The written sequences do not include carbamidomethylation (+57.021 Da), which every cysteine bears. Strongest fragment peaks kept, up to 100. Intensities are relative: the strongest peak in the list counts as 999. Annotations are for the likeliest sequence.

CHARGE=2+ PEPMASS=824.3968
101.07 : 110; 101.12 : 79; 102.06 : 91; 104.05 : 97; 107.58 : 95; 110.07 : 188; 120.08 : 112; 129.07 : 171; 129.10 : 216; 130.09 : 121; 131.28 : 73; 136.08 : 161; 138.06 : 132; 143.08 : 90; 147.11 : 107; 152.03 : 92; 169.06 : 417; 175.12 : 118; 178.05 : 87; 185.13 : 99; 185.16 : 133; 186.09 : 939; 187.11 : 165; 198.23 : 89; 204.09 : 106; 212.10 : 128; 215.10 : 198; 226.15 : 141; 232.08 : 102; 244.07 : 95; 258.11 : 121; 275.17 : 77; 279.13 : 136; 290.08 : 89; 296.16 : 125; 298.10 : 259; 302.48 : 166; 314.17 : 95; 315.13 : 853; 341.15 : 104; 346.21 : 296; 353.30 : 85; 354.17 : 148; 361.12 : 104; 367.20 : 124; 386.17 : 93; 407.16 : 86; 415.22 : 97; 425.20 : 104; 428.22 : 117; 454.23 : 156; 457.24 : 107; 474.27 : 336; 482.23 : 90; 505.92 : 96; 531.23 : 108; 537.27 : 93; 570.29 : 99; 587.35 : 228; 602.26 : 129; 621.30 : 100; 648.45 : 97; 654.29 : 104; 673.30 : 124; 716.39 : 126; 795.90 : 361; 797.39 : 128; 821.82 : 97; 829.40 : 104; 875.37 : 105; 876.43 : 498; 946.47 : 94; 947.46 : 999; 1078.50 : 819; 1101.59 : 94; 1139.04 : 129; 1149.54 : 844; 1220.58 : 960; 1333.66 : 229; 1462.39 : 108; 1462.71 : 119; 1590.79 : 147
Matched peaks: [(147.11, "y(1)+ +K"), (275.17, "y(2)+ +Q"), (346.21, "y(3)+ +A"), (474.27, "y(4)+ +Q"), (587.35, "y(5)+ +L"), (716.39, "y(6)+ +E"), (876.43, "y(7)+ +C"), (947.46, "y(8)+ +A"), (1078.50, "y(9)+ +M"), (1149.54, "y(10)+ +A"), (1220.58, "y(11)+ +A"), (1333.66, "y(12)+ +L"), (1462.71, "y(13)+ +E"), (186.09, "b(2)+ +GQ"), (315.13, "b(3)+ +E"), (428.22, "b(4)+ +L"), (570.29, "b(6)+ +AA"), (129.10, "y(1)-H2O+"), (130.09, "y(1)-NH3+"), (457.24, "y(4)-NH3+"), (169.06, "b(2)-NH3+"), (298.10, "b(3)-NH3+"), (482.23, "b(5)-NH3+"), (143.08, "internal-AA"), (185.13, "internal-LA"), (232.08, "internal-AC"), (258.11, "internal-QE"), (290.08, "internal-CE"), (296.16, "internal-ELA-H2O"), (314.17, "internal-ELA"), (361.12, "internal-ACE"), (531.23, "internal-CELQ"), (101.07, "imm. Q"), (102.06, "imm. E"), (104.05, "imm. M")]
Top candidate: GQELAAMACELQAQK (secure, 99%)
Calculated monoisotopic mass: 1646.7756 Da
Mass error: +2.1 ppm
Intensity explained: 64%
Bond coverage: 13 of 14
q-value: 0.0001
Protein: Periplakin (PPL, O60437)
Location: 652-666

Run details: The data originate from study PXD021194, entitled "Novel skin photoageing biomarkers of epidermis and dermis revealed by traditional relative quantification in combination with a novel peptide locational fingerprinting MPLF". Species sampled: Homo sapiens. Digestion protease: trypsin. Instrument for these spectra: Q Exactive.